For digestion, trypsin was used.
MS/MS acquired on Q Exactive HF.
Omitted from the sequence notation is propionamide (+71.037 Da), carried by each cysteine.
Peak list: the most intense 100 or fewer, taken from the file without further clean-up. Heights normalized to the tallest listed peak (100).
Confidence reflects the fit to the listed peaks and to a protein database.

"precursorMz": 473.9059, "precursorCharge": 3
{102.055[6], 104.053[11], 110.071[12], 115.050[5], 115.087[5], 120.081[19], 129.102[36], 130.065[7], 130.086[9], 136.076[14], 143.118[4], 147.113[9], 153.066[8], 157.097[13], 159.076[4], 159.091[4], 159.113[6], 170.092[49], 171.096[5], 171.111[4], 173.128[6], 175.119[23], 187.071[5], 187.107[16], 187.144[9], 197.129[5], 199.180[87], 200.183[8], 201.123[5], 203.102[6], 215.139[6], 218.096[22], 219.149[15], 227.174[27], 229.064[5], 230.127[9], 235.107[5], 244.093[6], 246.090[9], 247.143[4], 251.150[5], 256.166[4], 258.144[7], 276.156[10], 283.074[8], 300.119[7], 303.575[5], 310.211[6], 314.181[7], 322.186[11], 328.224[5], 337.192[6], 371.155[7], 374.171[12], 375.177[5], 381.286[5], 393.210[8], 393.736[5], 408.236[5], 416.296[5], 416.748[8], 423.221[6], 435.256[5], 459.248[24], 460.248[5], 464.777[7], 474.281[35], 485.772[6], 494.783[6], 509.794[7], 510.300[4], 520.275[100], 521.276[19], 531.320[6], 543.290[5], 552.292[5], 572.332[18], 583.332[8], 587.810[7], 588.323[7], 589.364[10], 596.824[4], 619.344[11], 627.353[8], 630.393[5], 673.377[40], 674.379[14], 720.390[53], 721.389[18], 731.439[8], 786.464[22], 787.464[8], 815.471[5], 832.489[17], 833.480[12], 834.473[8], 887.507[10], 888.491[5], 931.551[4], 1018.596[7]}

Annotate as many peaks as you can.
y1 = 175.119, y2 = 322.186, y3 = 459.248, y3++ = 230.127, y4 = 572.332, y5 = 673.377, y5++ = 337.192, y6 = 786.464, y6++ = 393.736, y7 = 887.507, y8++ = 494.783, y9++ = 552.292, y10++ = 587.810, b2 = 246.090, y7-H2O++ = 435.256, y8-H2O++ = 485.772, y9-H2O++ = 543.290, b2-NH3 = 229.064, a2 = 218.096, imm. M = 104.053, imm. H = 110.071, imm. F = 120.081, y3 iso1 = 460.248, y5 iso1 = 674.379, y6 iso1 = 787.464

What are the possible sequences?
NMADTTLTLHFR (99%)
Another precursor seems to contribute: LLTVPFEK/2 at m/z 473.78, with y1 = 147.113, b2 = 227.174, y2 = 276.156, b3 = 328.224, y3 = 423.221, y4 = 520.275, y5 = 619.344, y6 = 720.390, y7 = 833.480